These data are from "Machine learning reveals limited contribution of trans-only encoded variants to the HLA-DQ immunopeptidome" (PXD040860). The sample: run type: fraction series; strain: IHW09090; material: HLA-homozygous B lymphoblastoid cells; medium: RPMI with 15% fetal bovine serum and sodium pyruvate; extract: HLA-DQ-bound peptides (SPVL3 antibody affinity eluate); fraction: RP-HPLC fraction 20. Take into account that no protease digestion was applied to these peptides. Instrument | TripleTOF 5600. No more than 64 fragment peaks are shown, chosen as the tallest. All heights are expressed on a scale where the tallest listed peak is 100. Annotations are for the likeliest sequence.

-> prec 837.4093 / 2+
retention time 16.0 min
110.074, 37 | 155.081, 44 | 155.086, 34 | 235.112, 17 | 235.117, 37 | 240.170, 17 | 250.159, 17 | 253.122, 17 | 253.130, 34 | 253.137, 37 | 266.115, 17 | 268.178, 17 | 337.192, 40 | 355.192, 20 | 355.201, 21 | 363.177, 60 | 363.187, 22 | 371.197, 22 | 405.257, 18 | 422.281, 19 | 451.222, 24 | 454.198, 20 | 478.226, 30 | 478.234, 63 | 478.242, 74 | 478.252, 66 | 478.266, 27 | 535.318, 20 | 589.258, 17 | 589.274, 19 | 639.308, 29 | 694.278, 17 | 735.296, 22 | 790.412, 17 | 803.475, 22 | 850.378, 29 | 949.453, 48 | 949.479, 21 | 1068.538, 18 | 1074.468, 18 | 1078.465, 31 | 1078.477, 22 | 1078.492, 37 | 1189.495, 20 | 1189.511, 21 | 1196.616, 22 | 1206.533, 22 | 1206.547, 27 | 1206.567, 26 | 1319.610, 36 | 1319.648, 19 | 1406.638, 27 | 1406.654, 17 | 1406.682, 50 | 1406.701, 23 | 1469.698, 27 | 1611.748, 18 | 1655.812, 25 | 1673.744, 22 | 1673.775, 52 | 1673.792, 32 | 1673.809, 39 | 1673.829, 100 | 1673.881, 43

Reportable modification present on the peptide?
None.

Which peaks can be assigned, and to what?
y4 478.242
y3-H2O 363.177
y8 949.453
b2 155.081
b4-H2O 337.192
precursor 1673.809
y2-H2O 235.117
H immonium 110.074
y11 1319.610
y2 253.130
y7 850.378
y10 1206.533
y9 1078.477
b4 355.201
y10-NH3 1189.511
y5-NH3 589.274
b10 1068.538
b3-H2O 250.159
y12 1406.654
a3 240.170

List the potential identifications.
GPLSLQEVDEQPQHP (firm)

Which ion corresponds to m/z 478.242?
m/z: 478.242 | Ion: y4 | Description: the last 4 residues (PQHP), charge 1+

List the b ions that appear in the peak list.
b2, b4 and b10.